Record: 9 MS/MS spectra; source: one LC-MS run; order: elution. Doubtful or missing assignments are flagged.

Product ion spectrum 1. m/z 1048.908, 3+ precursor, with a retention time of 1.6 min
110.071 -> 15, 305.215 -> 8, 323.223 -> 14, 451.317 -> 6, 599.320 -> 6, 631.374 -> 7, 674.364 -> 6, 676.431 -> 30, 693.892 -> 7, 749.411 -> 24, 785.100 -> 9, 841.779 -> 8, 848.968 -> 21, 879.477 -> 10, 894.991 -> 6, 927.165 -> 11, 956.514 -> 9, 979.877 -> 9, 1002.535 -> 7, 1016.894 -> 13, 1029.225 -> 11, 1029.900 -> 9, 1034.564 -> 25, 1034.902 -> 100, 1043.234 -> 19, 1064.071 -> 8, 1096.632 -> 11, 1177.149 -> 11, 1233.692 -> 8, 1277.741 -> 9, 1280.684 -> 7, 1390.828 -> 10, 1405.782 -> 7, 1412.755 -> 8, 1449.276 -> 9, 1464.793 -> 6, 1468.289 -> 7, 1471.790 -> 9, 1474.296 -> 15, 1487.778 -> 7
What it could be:
  (tmtpro)-GSGK(tmtpro)DSHHPAR(cit)TAHYGSLPQK(tmtpro) | very weak
Matched peaks:
451.32 y1
676.43 y3
1096.63 y7
1233.69 y8
1405.78 y10
956.51 b13++
1043.23 prec-NH3+++
110.07 immonium H
305.22 cleaved tag

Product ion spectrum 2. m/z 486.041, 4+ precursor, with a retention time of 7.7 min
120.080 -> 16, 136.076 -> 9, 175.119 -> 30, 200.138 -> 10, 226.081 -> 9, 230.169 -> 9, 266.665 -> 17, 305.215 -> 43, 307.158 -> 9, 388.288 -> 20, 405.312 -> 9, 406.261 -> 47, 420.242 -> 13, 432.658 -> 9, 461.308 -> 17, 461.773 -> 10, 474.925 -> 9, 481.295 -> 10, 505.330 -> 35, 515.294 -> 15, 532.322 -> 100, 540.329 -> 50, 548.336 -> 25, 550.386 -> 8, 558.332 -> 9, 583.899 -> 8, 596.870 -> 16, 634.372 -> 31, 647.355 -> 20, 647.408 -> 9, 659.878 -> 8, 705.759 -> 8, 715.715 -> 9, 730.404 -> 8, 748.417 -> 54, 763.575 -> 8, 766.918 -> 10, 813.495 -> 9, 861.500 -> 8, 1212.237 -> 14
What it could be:
  (tmtpro)-TVENIK(tmtpro)DPLFR as its M+1 isotope | very strong
Mods: a TMTpro tag on the N-terminus and a TMTpro tag on K6 | Formula: C76[13C]14H148N18[15N]4O24 | Matched intensity: 71% | Residues the ladder does not order: P8-F10
Matched peaks:
175.12 y1
532.32 y4
266.67 y4++
647.36 y5
540.33 y6++
596.87 y7++
406.26 b1
505.33 b2
634.37 b3
748.42 b4
861.50 b5
647.41 b6++
515.29 y4-NH3
730.40 b4-H2O
481.30 prec-H2O++++
548.34 int K(tmtpro)D
120.08 immonium F
305.22 cleaved tag

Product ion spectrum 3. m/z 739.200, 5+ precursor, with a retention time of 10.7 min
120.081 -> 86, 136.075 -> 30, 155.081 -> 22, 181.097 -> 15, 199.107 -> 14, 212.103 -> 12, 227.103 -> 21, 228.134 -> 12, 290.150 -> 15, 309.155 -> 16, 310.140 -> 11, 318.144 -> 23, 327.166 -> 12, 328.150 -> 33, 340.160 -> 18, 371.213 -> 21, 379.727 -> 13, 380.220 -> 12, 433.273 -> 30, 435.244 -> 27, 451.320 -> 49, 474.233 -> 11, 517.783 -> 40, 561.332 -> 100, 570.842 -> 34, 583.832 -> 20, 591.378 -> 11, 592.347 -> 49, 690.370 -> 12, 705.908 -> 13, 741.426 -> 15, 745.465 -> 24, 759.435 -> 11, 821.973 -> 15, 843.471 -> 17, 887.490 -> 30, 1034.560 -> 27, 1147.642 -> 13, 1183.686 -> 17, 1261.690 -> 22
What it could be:
  (tmtpro)-QQPTQFINPETPGYVGFANLPN(deam)QVHRK(tmtpro) as its M+2 isotope | moderate
  (tmtpro)-QQPTQFINPETPGYVGFANLPNQ(deam)VHRK(tmtpro) as its M+2 isotope | very weak
Matched peaks for the first candidate:
451.32 y1
1183.69 y7
592.35 y7++
705.91 y9++
741.43 y10++
843.47 y12++
433.27 b1
561.33 b2
759.44 b4
887.49 b5
1034.56 b6
1147.64 b7
1261.69 b8
583.83 y7-NH3++
155.08 int PG
181.10 int PT-H2O
199.11 int PT
212.10 int NP
227.10 int PE
228.13 int IN
309.16 int QPT-H2O
310.14 int PET-H2O
318.14 int PGY
327.17 int QPT
328.15 int PET
474.23 int PTQF
120.08 immonium F
136.08 immonium Y

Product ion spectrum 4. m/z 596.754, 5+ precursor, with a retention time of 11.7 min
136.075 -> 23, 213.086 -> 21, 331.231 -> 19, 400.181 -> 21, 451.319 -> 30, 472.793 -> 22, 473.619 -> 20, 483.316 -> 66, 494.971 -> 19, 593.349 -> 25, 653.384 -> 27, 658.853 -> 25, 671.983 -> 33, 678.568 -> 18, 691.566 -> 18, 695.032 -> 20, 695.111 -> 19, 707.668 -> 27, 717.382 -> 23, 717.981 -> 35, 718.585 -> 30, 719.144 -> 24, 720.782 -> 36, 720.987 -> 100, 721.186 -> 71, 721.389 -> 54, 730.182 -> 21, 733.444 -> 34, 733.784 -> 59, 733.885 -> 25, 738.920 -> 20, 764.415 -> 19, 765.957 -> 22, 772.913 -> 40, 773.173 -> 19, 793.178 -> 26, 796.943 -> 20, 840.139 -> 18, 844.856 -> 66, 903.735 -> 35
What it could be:
  (tmtpro)-DLK(tmtpro)PENLLYATPAPDAPLK(tmtpro) as its M+1 isotope | weak
Matched peaks:
451.32 y1
331.23 y3++
472.79 y6++
483.32 b3++
653.38 b6++
136.08 immonium Y

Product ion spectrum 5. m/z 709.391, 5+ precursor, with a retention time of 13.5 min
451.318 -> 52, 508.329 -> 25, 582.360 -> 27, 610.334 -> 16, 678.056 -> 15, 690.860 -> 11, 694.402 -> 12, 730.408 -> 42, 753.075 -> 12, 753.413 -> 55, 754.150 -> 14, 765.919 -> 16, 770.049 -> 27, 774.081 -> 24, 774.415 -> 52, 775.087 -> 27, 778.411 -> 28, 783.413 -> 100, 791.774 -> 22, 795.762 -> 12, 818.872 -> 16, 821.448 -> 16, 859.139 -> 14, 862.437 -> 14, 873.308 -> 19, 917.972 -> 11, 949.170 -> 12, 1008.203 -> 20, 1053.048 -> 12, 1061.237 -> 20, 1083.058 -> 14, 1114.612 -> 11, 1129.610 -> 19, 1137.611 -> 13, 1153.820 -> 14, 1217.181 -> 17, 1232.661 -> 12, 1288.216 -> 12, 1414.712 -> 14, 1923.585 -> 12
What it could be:
  (tmtpro)-RVTQILQSPAFREDLEC(cam)LIQEQMK(tmtpro) as its M+2 isotope | weak
Matched peaks:
451.32 y1
582.36 y2
508.33 b6++
783.41 b17+++
821.45 y4-H2O

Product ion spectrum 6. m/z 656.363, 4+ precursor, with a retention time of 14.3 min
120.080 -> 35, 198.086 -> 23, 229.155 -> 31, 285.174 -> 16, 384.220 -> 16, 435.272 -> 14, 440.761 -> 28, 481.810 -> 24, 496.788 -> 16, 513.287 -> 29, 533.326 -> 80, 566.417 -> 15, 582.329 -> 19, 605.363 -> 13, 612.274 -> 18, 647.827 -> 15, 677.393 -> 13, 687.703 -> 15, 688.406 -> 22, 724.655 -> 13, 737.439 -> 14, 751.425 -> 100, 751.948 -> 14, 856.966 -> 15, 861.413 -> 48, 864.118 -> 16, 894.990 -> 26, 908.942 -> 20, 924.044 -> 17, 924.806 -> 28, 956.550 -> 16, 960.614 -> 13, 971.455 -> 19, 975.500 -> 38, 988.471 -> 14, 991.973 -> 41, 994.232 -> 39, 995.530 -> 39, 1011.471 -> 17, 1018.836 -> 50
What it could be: no reliable match

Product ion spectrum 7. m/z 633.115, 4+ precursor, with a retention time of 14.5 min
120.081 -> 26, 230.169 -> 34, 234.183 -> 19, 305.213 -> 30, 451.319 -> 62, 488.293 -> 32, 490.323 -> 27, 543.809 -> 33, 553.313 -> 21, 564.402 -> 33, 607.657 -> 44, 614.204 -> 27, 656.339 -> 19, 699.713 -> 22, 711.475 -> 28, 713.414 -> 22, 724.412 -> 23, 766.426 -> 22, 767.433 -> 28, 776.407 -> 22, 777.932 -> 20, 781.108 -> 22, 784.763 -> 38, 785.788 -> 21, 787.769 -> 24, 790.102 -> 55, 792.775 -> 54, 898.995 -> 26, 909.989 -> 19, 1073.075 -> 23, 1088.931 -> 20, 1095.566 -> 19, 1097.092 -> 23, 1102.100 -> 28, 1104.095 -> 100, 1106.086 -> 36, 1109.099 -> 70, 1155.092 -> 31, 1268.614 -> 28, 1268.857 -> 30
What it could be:
  (tmtpro)-K(tmtpro)IESLMDEIEFLK(tmtpro) and a sodium ion in place of a proton (+21.982 Da), position not fixed by the fragments | strong
Matched peaks:
451.32 y1
564.40 y2
711.48 y3
488.29 y5++
490.32 b3++
713.41 b7++
777.93 b8++
909.99 b10++
543.81 y6-H2O++
120.08 immonium F
305.21 cleaved tag

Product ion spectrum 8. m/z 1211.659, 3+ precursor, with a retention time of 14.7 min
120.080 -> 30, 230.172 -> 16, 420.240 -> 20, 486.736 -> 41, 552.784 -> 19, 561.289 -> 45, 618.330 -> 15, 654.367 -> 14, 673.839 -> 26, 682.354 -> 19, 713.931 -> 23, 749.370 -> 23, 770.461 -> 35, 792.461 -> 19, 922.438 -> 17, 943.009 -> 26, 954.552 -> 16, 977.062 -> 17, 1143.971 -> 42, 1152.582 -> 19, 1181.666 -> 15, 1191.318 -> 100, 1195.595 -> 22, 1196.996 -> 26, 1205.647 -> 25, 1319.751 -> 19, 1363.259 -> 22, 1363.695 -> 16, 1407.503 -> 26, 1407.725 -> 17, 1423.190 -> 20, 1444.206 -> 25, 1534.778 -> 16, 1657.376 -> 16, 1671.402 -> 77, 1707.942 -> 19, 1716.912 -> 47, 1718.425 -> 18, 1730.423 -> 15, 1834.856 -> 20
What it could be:
  (tmtpro)-DGNASGTTLLEALDC(cam)ILPPTRPTDK(tmtpro)PLR as its M+3 isotope | weak
  (tmtpro)-DGN(deam)ASGTTLLEALDC(cam)ILPPTRPTDK(tmtpro)PLR as its M+2 isotope | very weak
The 1 Da shift has two readings: isotope or deamidation.
Matched peaks for the first candidate:
420.24 b1
749.37 b5
1363.70 b11

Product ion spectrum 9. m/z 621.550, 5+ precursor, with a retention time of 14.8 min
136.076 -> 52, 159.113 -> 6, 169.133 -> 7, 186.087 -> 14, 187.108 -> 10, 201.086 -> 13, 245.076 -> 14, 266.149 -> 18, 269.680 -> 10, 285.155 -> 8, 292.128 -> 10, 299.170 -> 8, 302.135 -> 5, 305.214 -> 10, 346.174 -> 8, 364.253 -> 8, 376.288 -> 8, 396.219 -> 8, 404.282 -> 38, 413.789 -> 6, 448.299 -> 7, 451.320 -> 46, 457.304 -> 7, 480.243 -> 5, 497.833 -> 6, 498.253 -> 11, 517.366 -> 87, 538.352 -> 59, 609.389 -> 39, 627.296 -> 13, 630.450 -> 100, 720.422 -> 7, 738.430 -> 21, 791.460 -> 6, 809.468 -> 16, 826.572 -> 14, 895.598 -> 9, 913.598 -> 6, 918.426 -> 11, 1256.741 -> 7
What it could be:
  (tmtpro)-VILPVSVDEYQVGQLYSVAEASK(tmtpro) as its M+1 isotope | very strong
Mods: a TMTpro tag on the N-terminus and a TMTpro tag on K23 | Formula: C129[13C]14H230N28[15N]4O43 | Matched intensity: 88% | Residues the ladder does not order: P4-V5, V7-E9, Y10-V18
Matched peaks:
451.32 y1
538.35 y2
269.68 y2++
609.39 y3
738.43 y4
809.47 y5
404.28 b1
517.37 b2
630.45 b3
826.57 b5
913.60 b6
1256.74 b9
720.42 y4-H2O
791.46 y5-H2O
895.60 b6-H2O
376.29 a1
159.11 int VS-CO
186.09 int GQ
187.11 int VS
201.09 int AE
245.08 int DE
285.16 int QVG
292.13 int YQ
299.17 int GQL
302.14 int SVD
498.25 int PVSVD
627.30 int PVSVDE
136.08 immonium Y
305.21 cleaved tag

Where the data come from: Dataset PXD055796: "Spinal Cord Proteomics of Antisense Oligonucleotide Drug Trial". Species: Homo sapiens. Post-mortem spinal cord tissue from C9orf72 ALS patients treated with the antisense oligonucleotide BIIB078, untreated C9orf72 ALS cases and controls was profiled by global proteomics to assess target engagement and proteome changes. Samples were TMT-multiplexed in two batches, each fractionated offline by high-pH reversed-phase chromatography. The sample: run type: fraction series; material: spinal cord tissue; extract: high-pH reversed-phase peptide fraction; fraction: 06. The peptides come from proteins digested with trypsin. Measured on Orbitrap Astral (HCD).